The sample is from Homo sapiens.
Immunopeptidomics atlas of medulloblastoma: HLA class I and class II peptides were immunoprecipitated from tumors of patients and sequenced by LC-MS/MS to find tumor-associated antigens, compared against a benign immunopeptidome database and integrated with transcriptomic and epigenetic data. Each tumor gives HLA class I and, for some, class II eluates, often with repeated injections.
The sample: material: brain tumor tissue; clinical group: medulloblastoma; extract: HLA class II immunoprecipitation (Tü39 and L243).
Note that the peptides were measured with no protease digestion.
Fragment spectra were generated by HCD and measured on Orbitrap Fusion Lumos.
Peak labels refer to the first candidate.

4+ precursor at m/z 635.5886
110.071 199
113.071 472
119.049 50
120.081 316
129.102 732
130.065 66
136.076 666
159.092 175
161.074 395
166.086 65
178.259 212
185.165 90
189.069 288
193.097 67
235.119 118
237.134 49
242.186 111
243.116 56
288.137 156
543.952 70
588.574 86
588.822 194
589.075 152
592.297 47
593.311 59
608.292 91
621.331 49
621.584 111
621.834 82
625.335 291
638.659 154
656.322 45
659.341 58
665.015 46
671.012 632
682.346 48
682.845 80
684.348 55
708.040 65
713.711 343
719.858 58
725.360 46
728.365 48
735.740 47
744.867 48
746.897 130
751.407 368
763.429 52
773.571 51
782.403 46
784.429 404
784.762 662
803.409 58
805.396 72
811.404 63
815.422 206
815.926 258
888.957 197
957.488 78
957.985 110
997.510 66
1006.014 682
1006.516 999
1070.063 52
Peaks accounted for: 110.071 immonium H | 120.081 immonium F | 159.092 immonium W | 161.074 a2 | 166.086 y1 | 189.069 b2 | 235.119 int. PH | 242.186 int. LK | 288.137 b3 | 543.952 y12 3+ | 588.574 y18 4+ | 588.822 y18 4+ 13C | 589.075 y18 4+ 13C2 | 621.331 y19 4+ | 621.584 y19 4+ 13C | 621.834 y19 4+ 13C2 | 625.335 y9 2+ | 638.659 y14 3+ | 671.012 y15 3+ | 682.845 y10 2+ | 713.711 y16 3+ | 746.897 y11 2+ | 751.407 y17 3+ | 763.429 b7 | 784.429 y18 3+ | 784.762 y18 3+ 13C | 815.422 y12 2+ | 815.926 y12 2+ 13C | 888.957 y13 2+ | 957.488 y14 2+ | 957.985 y14 2+ 13C | 997.510 y15-NH3 2+ | 1006.014 y15 2+ | 1006.516 y15 2+ 13C | 1070.063 y16 2+
ID: GMVLKPHFHKDWQRRVATWF (prob. 99%)
Molecular formula: C120H175N35O25S
Monoisotopic mass: 2538.3219 Da
Error: +1.3 ppm
Share of listed intensity explained: 70%
Bonds covered: 12 of 19
Residues the ladder does not order: W12-W19